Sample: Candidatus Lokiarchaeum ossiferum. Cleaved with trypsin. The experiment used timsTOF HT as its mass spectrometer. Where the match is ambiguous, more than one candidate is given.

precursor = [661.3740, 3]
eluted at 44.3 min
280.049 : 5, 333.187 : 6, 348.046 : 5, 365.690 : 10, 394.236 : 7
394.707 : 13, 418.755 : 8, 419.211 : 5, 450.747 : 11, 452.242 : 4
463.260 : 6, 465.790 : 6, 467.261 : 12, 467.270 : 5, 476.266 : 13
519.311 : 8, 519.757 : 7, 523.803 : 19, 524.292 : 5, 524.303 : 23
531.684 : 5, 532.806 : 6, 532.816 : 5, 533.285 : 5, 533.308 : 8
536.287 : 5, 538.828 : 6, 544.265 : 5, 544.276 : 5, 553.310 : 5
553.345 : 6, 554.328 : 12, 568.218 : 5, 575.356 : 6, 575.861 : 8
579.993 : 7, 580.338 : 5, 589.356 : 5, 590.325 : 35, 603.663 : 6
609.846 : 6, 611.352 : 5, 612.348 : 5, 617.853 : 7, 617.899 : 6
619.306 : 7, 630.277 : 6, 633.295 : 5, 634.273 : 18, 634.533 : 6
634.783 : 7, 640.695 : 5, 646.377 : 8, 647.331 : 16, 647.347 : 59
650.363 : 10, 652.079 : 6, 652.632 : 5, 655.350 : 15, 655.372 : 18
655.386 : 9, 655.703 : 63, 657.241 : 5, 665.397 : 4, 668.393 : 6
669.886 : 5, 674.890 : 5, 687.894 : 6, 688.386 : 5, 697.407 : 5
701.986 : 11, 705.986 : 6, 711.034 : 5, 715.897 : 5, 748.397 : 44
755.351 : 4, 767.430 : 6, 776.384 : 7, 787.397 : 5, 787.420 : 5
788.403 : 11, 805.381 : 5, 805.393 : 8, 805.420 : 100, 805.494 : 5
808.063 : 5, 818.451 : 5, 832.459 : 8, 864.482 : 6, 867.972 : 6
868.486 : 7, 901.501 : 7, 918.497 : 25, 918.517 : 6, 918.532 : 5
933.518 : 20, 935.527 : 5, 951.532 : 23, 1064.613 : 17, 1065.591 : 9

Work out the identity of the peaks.
ion	m/z
y(3)	333.187
y(8)-H2O^2	365.690
y(10)-H2O^2	450.747
b(9)-H2O^2	467.261
b(9)^2	476.266
b(10)-H2O^2	523.803
b(10)-NH3^2	524.292
b(10)-H2O^2+i	524.303
b(10)^2	532.806
y(5)	533.308
b(5)	554.328
b(11)-H2O^2	580.338
b(11)^2	589.356
y(6)	590.325
b(12)^2	617.853
y(7)	647.347
precursor-H2O^3	655.372
precursor-NH3^3	655.703
b(13)^2	668.393
b(14)-H2O^2	687.894
b(14)-NH3^2	688.386
y(8)	748.397
b(16)-NH3^2	767.430
y(9)-H2O	787.397
y(9)-NH3	788.403
y(9)	805.420
b(8)	864.482
y(18)-H2O^2	867.972
y(18)-NH3^2	868.486
y(10)	918.497
b(9)-H2O	933.518
b(9)	951.532
b(10)	1064.613

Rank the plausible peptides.
TKPNLPNVSLLGTGGTVASR
Probability correct: 0.99
Other candidates: none close

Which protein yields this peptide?
Glutamyl-tRNA(Gln) amidotransferase subunit D (gatD, A0ABY6HUC2), residues 97 to 116.

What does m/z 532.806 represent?
m/z 532.806 represents b(10)^2, namely the first 10 residues (TKPNLPNVSL), charge 2+.

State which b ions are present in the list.
b5, b8, b9, b10, b11, b12 and b13.